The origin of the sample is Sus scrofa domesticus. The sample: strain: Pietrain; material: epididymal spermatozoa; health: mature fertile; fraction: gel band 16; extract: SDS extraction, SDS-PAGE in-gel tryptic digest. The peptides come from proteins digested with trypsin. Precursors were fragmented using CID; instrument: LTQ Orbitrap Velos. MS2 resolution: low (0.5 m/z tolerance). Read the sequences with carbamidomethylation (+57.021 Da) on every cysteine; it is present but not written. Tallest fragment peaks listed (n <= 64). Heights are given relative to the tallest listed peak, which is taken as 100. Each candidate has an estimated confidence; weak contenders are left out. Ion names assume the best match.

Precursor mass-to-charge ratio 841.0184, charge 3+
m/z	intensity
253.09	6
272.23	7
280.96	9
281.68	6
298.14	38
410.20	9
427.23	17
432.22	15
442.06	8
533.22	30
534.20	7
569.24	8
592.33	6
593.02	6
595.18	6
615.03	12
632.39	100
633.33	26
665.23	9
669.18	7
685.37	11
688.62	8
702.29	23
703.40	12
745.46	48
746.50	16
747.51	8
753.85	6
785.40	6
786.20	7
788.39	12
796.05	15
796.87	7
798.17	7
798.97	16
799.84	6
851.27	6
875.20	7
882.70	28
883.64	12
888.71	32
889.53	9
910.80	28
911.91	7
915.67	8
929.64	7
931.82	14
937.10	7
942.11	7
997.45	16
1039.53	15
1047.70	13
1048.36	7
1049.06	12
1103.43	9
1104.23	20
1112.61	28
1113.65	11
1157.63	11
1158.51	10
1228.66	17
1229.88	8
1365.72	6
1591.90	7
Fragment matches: [(272.23, "y2+"), (432.22, "y3+"), (533.22, "y4+"), (632.39, "y5+"), (745.46, "y6+"), (882.70, "y7+"), (442.06, "y7++"), (997.45, "y8+"), (1157.63, "y9+"), (1228.66, "y10+"), (615.03, "y10++"), (688.62, "y11++"), (796.05, "y13++"), (910.80, "y15++"), (1048.36, "y17++"), (1112.61, "y18++"), (298.14, "b2+"), (427.23, "b3+"), (702.29, "b5+"), (888.71, "b14++"), (569.24, "b4-H2O+"), (785.40, "b6-H2O+"), (753.85, "b12-H2O++"), (410.20, "b3-NH3+ or y10+++"), (534.20, "y4+ isotope"), (633.33, "y5+ isotope"), (703.40, "b5+ isotope"), (746.50, "y6+ isotope"), (883.64, "y7+ isotope"), (1158.51, "y9+ isotope")]
Call: CHECDTKNTFACDHIVTCPR, confident
Formula: C101H157N33O35S4
Error: -2.7 ppm
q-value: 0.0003